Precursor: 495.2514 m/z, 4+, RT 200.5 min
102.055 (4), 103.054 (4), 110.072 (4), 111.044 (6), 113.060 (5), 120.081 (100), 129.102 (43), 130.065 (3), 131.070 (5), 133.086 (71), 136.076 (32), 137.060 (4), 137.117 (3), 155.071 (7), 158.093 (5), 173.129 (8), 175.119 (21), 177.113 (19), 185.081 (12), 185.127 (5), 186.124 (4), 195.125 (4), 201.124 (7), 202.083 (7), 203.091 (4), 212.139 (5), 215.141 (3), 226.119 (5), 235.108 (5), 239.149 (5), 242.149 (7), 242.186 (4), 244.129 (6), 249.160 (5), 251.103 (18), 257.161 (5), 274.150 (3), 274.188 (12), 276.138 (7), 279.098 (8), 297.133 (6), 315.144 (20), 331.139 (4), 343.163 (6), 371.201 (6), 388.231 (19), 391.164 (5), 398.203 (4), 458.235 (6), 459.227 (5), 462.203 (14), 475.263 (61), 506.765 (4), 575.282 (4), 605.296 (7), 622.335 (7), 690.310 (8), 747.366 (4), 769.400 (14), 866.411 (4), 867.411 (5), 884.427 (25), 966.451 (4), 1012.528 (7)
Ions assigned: 175.119 y1 +R, 274.188 y2 +V, 388.231 y3 +N, 475.263 y4 +S, 622.335 y5 +F, 769.400 y6 +F, 884.427 y7 +D, 1012.528 y8 +K, 506.765 y8++, 276.138 b2 +M[Oxidation]K, 391.164 b3 +D, 462.203 b4 +A, 575.282 b5 +L, 690.310 b6 +D, 605.296 b10++, 158.093 y1-NH3, 257.161 y2-NH3, 371.201 y3-NH3, 458.235 y4-NH3, 866.411 y7-H2O, 212.139 b2-CH4SO, 398.203 b4-CH4SO, 185.127 int AL, 202.083 int SN, 235.108 int FS, 242.186 int LK, 244.129 int KD, 251.103 int DY-CO, 279.098 int DY, 120.081 immonium F, 136.076 immonium Y
Ranking:
1. M[Oxidation]KDALDYLKDFFSNVR (0.98)
Mods: oxidation on M1
Formula: C89H136N22O27S
Monoisotopic mass: 1976.9666 Da
Error: +5.0 ppm
Matched intensity: 59%
Cleavages seen: 13 of 15
Protein: Antiviral innate immune response receptor RIG-I (RIGI, O95786)
Location: 560-575
Species: Homo sapiens
Measured neutral mass: 1976.976 Da
Order not shown by the fragments: M1-K2, Y7-L8

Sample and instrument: Species sampled: Homo sapiens. Sample details: material: breast tumour tissue (FFPE) spiked with super-SILAC mix. Protease for the digest: trypsin. Acquired with HCD fragmentation.